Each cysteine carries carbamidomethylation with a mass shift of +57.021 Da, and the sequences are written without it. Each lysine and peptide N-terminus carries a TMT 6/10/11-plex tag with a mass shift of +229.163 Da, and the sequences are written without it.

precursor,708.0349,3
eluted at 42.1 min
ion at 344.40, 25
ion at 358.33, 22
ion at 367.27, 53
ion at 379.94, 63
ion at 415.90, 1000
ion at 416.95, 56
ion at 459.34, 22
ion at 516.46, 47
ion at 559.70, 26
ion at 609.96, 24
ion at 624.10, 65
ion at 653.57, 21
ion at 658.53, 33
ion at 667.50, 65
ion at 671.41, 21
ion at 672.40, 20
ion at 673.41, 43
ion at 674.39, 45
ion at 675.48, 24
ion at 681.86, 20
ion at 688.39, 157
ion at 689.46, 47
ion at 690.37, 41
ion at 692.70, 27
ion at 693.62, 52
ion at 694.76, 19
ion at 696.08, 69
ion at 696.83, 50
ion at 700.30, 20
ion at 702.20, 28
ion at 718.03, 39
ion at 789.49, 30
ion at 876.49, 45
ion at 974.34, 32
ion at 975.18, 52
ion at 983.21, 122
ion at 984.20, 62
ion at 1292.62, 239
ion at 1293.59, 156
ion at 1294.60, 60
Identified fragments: b2^2 358.33; b3^2 415.90; b4^2 459.34; b7^2 624.10; b8-H2O^2 658.53; b8^2 667.50; y7-NH3 671.41; y7 688.39; y7+i 689.46; prec-H2O^3 702.20; b9^2 718.03; y8 789.49; y9 876.49; y13 1292.62; y13+i 1293.59
Candidate: KQN[Deamidated]SNSQSTPGSSGQR, probability 95%
Formula: C79[13C]8H146N26[15N]2O33 | Calculated mass: 2121.0816 Da | Precursor error: +0.6 ppm | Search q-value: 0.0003 | Residues the ladder does not order: K1-Q2, N5-Q7, P10-R16

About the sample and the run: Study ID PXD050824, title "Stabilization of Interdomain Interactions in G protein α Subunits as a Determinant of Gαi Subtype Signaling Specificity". Sample: Homo sapiens. Proteolysis: trypsin. Note that the data were acquired on Orbitrap Fusion with CID fragmentation. Expect fragment mass errors of up to 0.5 m/z.